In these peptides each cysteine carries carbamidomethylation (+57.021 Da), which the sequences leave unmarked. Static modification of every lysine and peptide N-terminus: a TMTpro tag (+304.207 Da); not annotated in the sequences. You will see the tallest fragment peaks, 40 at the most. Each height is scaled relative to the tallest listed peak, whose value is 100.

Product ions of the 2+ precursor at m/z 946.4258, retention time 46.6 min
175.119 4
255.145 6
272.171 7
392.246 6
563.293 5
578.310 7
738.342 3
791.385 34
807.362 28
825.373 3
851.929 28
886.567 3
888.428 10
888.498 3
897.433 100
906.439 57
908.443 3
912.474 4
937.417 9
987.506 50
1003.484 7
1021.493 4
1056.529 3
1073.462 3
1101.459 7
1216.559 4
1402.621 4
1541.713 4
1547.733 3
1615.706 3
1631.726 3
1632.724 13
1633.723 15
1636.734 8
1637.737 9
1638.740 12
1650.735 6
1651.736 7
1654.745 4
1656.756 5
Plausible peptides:
1. SGECS(+79.97)PVPMGSFPR [confident]
Precursor error: +2.1 ppm; Bond coverage: 8 of 13; Protein: Adenomatous polyposis coli protein (APC, P25054); Organism: Homo sapiens; Measured neutral mass: 1890.837 Da
Peak annotations:
mz,ion
897.433,parent-H3PO4^2+
987.506,y9
791.385,y7
807.362,b5-H3PO4
937.417,parent-H2O^2+
1101.459,b7
1003.484,b7-H3PO4
578.310,b3
272.171,y2
255.145,y2-NH3
392.246,b1
563.293,y5
1216.559,y11-H3PO4
1402.621,y13-H3PO4
175.119,y1
1056.529,y10-H3PO4
738.342,b4
1073.462,a7

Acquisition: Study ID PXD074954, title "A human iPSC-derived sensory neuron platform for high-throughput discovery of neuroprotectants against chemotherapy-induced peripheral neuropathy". Sampled organism(s): Homo sapiens. Sample conditions: run type: fraction series; extract: Fe-NTA phosphopeptide enrichment; fraction: 23. Digested with trypsin. Precursors were fragmented using HCD; instrument: Orbitrap Ascend.